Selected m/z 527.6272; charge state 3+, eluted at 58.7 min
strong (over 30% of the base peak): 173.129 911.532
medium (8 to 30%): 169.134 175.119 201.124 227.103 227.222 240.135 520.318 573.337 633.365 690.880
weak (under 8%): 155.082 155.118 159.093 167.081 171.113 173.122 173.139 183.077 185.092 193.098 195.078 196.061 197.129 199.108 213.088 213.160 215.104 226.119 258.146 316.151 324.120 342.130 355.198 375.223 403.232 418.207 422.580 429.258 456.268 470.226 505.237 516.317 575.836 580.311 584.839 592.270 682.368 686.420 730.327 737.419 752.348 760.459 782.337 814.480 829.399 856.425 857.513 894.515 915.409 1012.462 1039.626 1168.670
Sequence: TVDPEKPQLGLIDR, 0.99
Monoisotopic mass: 1579.8570 Da
Mass error: +1.8 ppm
Bond coverage: 11 of 13
Measured neutral mass: 1579.860 Da
Peak annotations: 171.113 -> internal LG; 173.129 -> a_2; 175.119 -> y_1; 185.092 -> internal DP-CO; 199.108 -> internal PE-CO; 201.124 -> b_2; 213.088 -> internal DP; 215.104 -> internal VD; 226.119 -> internal PQ; 227.103 -> internal PE; 240.135 -> internal EK-H2O; 258.146 -> internal EK; 316.151 -> b_3; 324.120 -> internal DPE-H2O; 342.130 -> internal DPE; 355.198 -> internal PEK; 403.232 -> y_3; 422.580 -> y_11 3+; 456.268 -> y_8 2+; 470.226 -> internal DPEK; 516.317 -> y_4; 520.318 -> y_9 2+; 573.337 -> y_5; 575.836 -> y_10-H2O 2+; 580.311 -> internal PEKPQ; 584.839 -> y_10 2+; 633.365 -> y_11 2+; 682.368 -> y_12-NH3 2+; 686.420 -> y_6; 690.880 -> y_12 2+; 814.480 -> y_7; 911.532 -> y_8; 1039.626 -> y_9; 1168.670 -> y_10

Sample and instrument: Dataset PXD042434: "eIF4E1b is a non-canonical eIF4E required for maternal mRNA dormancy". Taxonomy: Danio rerio. The digestion used trypsin. Tandem mass spectra were obtained by HCD.